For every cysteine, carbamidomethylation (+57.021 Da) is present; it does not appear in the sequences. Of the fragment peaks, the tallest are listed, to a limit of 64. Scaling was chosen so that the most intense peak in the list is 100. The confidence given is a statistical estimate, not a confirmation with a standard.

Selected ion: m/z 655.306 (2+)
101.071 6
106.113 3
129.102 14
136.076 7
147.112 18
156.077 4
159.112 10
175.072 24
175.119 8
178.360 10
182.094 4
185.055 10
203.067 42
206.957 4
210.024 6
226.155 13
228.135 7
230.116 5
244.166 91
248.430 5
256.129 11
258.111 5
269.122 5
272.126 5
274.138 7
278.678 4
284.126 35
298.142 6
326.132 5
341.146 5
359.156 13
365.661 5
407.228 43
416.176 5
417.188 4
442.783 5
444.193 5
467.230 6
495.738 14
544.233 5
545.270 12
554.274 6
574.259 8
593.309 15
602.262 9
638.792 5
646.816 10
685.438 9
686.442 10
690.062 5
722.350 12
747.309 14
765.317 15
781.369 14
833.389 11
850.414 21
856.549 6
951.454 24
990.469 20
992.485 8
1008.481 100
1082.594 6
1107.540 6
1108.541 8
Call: DSVGTQEWYPK, 99%
PTMs: none | Calculated mass: 1308.5986 Da | Backbone bonds with an ion: 9 of 10 | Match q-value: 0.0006 | Protein: Beta-defensin 112 (DEFB112, Q30KQ8) | Observed mass: 1308.597 Da
Matched peaks: 1008.481 is y8 | 244.166 is y2 | 407.228 is y3 | 203.067 is b2 | 284.126 is b3-H2O | 951.454 is y7 | 175.072 is a2 | 850.414 is y6 | 990.469 is y8-H2O | 147.112 is y1 | 593.309 is y4 | 129.102 is y1-H2O | 495.738 is y8-H2O^2 | 359.156 is b4 | 226.155 is y2-H2O | 545.270 is y9-H2O^2 | 722.350 is y5 | 833.389 is y6-NH3 | 185.055 is b2-H2O | 1108.541 is y9+i | 274.138 is a3 | 136.076 is immonium Y | 1107.540 is y9 | 101.071 is immonium Q | 554.274 is y9^2 | 467.230 is y7-H2O^2 | 341.146 is b4-H2O | 416.176 is int. GTQE | 230.116 is int. TQ | 417.188 is y6-NH3^2

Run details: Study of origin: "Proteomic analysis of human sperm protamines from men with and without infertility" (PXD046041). The specimen is from Homo sapiens. Recorded for this sample: material: sperm; extract: acid-extracted protamines, gel bands of protamine 1 and 2. Proteins were proteolysed with trypsin. Instrument = Orbitrap Fusion Lumos.